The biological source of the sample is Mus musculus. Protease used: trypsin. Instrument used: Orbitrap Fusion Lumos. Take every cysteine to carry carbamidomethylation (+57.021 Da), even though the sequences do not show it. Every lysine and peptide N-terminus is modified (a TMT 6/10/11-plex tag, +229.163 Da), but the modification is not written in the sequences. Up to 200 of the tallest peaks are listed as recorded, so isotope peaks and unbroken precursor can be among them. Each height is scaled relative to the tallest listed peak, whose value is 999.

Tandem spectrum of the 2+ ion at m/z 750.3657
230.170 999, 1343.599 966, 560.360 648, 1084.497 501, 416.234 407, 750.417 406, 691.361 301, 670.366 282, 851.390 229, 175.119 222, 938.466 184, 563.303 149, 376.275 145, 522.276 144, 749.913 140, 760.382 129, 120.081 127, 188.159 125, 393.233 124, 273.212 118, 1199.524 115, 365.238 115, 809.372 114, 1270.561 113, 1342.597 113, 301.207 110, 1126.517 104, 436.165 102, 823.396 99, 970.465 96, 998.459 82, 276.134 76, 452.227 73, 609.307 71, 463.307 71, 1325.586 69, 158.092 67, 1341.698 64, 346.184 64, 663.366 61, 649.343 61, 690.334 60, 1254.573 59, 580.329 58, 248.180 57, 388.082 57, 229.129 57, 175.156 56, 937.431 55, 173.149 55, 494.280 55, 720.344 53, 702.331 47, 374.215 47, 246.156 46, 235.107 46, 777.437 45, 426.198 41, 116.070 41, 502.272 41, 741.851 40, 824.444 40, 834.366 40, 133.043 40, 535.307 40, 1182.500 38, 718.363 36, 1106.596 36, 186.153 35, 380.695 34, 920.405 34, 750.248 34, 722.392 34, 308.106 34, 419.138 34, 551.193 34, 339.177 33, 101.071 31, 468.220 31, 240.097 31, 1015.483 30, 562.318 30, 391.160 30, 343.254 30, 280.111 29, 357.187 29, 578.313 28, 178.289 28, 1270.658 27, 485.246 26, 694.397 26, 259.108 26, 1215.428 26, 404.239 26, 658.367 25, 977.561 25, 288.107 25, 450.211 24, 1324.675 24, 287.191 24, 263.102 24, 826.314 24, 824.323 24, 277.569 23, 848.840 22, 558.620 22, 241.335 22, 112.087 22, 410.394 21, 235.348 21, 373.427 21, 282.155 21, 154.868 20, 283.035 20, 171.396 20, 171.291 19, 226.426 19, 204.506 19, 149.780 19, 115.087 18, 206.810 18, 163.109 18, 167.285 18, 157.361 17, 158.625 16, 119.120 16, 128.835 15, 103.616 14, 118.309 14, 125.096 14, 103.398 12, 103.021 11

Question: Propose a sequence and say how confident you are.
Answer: ADFQCFQQAR, 99%

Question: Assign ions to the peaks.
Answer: whole tag at 230.17, y8 at 1084.50, b2 at 416.23, b4 at 691.36, b5 at 851.39, y1 at 175.12, b3 at 563.30, imm. F at 120.08, a1 at 273.21, y9 at 1199.52, y6 at 809.37, b1 at 301.21, b7 at 1126.52, int(FQC) at 436.17, a5 at 823.40, a6 at 970.47, b6 at 998.46, y1-NH3 at 158.09, a4 at 663.37, y5 at 649.34, b8 at 1254.57, y2-NH3 at 229.13, y7 at 937.43, y3 at 374.22, y2 at 246.16, y4 at 502.27, prec-NH3 2+ at 741.85, b5-NH3 at 834.37, imm. C(cam) at 133.04, a3 at 535.31, y9-NH3 at 1182.50, y7-NH3 at 920.41, int(DFQC) at 551.19, imm. Q at 101.07, int(DFQ) at 391.16, y3-NH3 at 357.19, y4-NH3 at 485.25, imm. R-NH3 at 112.09

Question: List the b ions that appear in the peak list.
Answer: b1, b2, b3, b4, b5, b6, b7 and b8.